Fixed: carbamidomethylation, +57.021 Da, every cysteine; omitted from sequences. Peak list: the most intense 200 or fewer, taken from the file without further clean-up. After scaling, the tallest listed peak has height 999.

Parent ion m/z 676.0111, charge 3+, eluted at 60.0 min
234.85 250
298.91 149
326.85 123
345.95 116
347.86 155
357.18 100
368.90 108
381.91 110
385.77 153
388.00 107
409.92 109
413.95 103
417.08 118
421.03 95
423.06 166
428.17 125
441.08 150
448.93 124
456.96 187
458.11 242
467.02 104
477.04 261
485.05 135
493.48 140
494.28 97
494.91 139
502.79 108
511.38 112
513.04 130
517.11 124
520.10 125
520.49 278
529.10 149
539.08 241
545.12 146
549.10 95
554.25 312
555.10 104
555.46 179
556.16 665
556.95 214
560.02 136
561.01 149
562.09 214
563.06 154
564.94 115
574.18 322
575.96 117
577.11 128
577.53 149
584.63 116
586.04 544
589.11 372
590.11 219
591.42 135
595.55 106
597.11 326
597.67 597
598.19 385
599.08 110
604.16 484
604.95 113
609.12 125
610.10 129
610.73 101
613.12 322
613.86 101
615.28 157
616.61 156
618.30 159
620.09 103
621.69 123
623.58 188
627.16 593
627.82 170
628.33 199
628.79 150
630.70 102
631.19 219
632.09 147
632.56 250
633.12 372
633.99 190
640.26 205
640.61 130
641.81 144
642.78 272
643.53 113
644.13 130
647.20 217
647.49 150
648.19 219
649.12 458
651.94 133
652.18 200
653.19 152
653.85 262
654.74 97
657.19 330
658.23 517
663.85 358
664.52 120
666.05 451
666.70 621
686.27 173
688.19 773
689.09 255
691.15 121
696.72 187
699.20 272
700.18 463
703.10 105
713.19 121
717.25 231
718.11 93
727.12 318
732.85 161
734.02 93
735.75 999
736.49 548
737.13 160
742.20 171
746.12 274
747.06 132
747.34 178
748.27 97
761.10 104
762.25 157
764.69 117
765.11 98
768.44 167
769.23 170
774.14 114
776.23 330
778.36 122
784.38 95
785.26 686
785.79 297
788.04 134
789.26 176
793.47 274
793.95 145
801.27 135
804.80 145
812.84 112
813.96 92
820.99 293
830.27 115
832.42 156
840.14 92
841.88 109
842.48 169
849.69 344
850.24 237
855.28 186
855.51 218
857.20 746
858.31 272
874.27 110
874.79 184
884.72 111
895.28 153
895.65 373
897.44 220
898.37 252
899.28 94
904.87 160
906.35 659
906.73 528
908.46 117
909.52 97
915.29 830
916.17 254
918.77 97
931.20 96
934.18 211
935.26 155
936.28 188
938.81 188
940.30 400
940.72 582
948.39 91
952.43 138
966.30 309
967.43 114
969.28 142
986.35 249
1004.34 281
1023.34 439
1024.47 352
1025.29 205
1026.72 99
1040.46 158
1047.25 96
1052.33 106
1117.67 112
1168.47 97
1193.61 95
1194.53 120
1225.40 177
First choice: GAEQAVADINAAGGINGEQIK
Assignment confidence: 0.99
Also possible: nothing close
Theoretical neutral mass: 2025.0127 Da | Precursor error: -0.6 ppm | Matched intensity: 23% | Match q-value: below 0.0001
Peak annotations: y(3) at 388.00, y(4) at 517.11, y(5) at 574.18, y(6) at 688.19, y(7) at 801.27, y(9) at 915.29, y(10) at 986.35, y(12)++ at 586.04, y(13)++ at 642.78, y(14)++ at 700.18, y(15)++ at 735.75, y(16)++ at 785.26, y(17)++ at 820.99, b(7) at 627.16, b(8) at 742.20, b(9) at 855.28, b(10) at 969.28, b(11) at 1040.46, b(13) at 1168.47, b(14) at 1225.40, b(14)++ at 613.12, b(16)++ at 727.12, b(20)++ at 940.72, b(6) or b(12)++ at 556.16, y(6) 13C at 689.09, y(9) 13C at 916.17

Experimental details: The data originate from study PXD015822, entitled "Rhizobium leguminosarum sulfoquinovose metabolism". The specimen is from Rhizobium cf. leguminosarum. Whole-cell lysates in SDS buffer, acetone precipitation, urea/thiourea resuspension, TCEP reduction, chloroacetamide alkylation, overnight trypsin digestion, C18 StageTip cleanup; label-free DDA on LTQ Orbitrap Elite. Sample conditions: material: whole cell lysate; treatment: sulfoquinovose. Proteolytic enzyme: trypsin. The peptide ions were fragmented by CID; the mass spectrometer was LTQ Orbitrap Elite. Low-resolution MS/MS; allow 0.5 m/z on fragment masses.